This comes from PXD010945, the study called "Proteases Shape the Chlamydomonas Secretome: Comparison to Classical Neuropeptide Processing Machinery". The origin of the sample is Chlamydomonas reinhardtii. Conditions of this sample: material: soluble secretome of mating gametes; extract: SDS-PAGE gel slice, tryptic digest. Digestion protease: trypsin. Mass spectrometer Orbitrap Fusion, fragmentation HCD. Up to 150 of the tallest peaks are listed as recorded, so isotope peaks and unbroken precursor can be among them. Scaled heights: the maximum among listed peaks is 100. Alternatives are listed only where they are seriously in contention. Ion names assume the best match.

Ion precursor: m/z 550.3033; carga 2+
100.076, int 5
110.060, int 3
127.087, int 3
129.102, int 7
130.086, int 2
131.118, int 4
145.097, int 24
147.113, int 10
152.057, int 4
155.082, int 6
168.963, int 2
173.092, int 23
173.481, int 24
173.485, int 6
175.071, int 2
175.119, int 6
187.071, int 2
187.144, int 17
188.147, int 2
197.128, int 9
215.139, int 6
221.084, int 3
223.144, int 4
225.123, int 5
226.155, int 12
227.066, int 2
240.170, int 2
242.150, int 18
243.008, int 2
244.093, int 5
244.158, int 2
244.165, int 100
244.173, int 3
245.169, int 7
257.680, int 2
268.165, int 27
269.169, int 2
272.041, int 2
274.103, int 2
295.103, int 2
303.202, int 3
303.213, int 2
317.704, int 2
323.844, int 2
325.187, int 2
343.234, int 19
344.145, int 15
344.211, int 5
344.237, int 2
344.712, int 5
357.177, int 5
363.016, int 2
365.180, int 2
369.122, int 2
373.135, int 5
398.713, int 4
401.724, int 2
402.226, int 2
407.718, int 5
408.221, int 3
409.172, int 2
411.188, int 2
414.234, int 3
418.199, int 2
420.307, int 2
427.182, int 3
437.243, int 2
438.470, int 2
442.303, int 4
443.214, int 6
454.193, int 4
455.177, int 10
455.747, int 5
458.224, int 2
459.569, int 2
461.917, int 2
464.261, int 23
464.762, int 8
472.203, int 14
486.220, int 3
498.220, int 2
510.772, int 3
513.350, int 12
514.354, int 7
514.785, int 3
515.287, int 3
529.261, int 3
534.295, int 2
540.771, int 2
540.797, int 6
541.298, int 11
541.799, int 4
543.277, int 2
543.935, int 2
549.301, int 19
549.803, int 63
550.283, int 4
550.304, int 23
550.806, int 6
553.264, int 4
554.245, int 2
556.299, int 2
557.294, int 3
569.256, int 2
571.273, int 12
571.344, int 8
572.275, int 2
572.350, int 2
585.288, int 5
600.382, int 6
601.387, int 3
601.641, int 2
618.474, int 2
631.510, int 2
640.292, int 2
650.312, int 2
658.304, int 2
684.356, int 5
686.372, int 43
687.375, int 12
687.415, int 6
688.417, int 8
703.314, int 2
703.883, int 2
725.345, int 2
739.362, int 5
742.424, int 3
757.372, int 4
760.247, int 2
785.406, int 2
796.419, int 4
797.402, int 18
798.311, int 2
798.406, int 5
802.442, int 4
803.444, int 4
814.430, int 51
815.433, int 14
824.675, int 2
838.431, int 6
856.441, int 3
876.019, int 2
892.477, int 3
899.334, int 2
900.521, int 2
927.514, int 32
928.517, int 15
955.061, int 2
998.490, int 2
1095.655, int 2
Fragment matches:
mz,ion
147.113,y1 +K
244.165,y2 +P
343.234,y3 +V
442.303,y4 +V
571.344,y5 +E
686.372,y6 +D
814.430,y7 +Q
407.718,y7++
927.514,y8 +L
464.261,y8++
514.785,y9++ +T
173.092,b2 +AT
414.234,b4 +LQ
529.261,b5 +D
658.304,b6 +E
757.372,b7 +V
856.441,b8 +V
129.102,y1-H2O
130.086,y1-NH3
226.155,y2-H2O
796.419,y7-H2O
797.402,y7-NH3
398.713,y7-H2O++
455.747,y8-NH3++
155.082,b2-H2O
268.165,b3-H2O
640.292,b6-H2O
739.362,b7-H2O
838.431,b8-H2O
145.097,a2
541.298,precursor-H2O++
550.304,precursor++
187.144,internal TL-CO
197.128,internal VP
215.139,internal TL
242.150,internal LQ
244.093,internal QD
344.145,internal DEV
357.177,internal LQD
373.135,internal QDE
443.214,internal DEVV
458.224,internal TLQD
472.203,internal QDEV
486.220,internal LQDE
188.147,internal TL-CO 13C
245.169,y2 13C
269.169,b3-H2O 13C
344.237,y3 13C
408.221,y7++ 13C
464.762,y8++ 13C
541.799,precursor-H2O++ 13C
550.806,precursor++ 13C
572.350,y5 13C
687.375,y6 13C
798.406,y7-NH3 13C
815.433,y7 13C
928.517,y8 13C
Call: ATLQDEVVPK
ID confidence: 99%
Lower-ranked matches: none found
Chemical formula: C48H82N12O17
Theoretical neutral mass: 1098.5921 Da
Cleavages seen: 9 of 9
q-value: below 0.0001
Protein match: ENTH domain-containing protein (CHLRE_09g393136v5, A0A2K3DEC1)
Location: 46-55
Organism: Chlamydomonas reinhardtii